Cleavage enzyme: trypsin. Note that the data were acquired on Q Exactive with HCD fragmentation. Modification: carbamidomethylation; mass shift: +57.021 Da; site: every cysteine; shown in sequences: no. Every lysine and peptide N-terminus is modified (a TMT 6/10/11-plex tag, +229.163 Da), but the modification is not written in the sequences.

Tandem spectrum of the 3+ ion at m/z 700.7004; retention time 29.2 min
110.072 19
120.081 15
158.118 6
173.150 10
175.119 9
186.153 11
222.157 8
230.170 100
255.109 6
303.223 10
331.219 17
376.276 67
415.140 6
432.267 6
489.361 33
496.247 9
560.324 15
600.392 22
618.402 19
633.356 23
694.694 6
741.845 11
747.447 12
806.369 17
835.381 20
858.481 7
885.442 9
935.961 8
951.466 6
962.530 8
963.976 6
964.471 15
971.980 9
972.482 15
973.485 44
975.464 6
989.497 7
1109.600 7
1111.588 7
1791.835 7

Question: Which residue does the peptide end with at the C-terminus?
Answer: Lysine, written K.

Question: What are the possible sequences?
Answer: TTQCDRFSQEEIK (secure)

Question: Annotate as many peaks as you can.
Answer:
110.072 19 ?
120.081 15 F immonium
158.118 6 ?
173.150 10 ?
175.119 9 ?
186.153 11 ?
222.157 8 ?
230.170 100 intact tag
255.109 6 ?
303.223 10 a1
331.219 17 b1
376.276 67 y1
415.140 6 ?
432.267 6 b2
489.361 33 y2
496.247 9 b6²⁺
560.324 15 b3
600.392 22 y3-H2O
618.402 19 y3
633.356 23 y8²⁺
694.694 6 precursor-H2O³⁺
741.845 11 b10²⁺
747.447 12 y4
806.369 17 b11²⁺
835.381 20 b5
858.481 7 y5-NH3
885.442 9 y12²⁺
935.961 8 ?
951.466 6 ?
962.530 8 y6
963.976 6 ?
964.471 15 ?
971.980 9 ?
972.482 15 ?
973.485 44 b6-H2O
975.464 6 ?
989.497 7 ?
1109.600 7 y7
1111.588 7 ?
1791.835 7 ?

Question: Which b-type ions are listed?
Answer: b1, b2, b3, b5, b6, b10 and b11.